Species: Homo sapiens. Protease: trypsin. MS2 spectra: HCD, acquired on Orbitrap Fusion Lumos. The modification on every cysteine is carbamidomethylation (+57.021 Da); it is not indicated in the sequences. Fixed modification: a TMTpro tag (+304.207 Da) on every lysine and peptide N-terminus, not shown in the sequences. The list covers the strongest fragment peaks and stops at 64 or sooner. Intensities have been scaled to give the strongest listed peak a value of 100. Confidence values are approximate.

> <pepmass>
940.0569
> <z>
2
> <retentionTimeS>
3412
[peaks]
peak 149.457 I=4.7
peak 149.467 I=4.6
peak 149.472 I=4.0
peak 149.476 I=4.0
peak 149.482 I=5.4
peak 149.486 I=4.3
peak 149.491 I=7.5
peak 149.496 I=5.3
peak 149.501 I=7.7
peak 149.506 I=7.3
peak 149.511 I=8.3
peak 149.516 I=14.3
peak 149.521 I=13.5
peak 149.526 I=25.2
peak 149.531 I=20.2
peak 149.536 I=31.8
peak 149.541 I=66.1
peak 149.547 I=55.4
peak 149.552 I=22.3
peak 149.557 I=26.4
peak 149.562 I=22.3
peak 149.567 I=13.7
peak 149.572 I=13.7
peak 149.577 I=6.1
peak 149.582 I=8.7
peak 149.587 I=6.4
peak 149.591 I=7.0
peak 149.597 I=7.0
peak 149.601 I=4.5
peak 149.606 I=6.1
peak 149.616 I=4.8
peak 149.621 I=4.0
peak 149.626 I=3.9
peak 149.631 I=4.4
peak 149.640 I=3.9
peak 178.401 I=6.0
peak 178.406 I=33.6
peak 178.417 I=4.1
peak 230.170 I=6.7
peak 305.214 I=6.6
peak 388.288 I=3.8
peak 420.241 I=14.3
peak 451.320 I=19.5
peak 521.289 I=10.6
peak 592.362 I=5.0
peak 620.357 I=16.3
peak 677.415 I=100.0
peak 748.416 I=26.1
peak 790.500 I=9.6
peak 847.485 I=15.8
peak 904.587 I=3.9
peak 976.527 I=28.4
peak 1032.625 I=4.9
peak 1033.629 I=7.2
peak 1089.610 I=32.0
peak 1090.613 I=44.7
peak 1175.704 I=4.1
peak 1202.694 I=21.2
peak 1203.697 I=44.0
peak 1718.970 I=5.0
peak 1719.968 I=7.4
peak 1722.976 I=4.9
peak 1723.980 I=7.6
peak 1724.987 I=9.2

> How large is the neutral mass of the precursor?
1878.099 Da, which is the difference m/z − 1.00728 multiplied by 2.

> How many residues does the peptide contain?
11 residues.

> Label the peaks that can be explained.
451.32 -> y1 +K | 677.42 -> y3 +PE | 790.50 -> y4 +I | 1032.63 -> y6 +EL | 420.24 -> b1 +D | 521.29 -> b2 +T | 620.36 -> b3 +V | 748.42 -> b4 +Q | 847.49 -> b5 +V | 976.53 -> b6 +E | 1089.61 -> b7 +L | 1202.69 -> b8 +I | 592.36 -> a3 | 305.21 -> cleaved tag

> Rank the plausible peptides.
DTVQVELIPEK 99%

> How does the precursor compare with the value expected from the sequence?
That is an error of +1.8 ppm, since the calculated m/z is 940.0552.

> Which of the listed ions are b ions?
b1, b2, b3, b4, b5, b6, b7 and b8.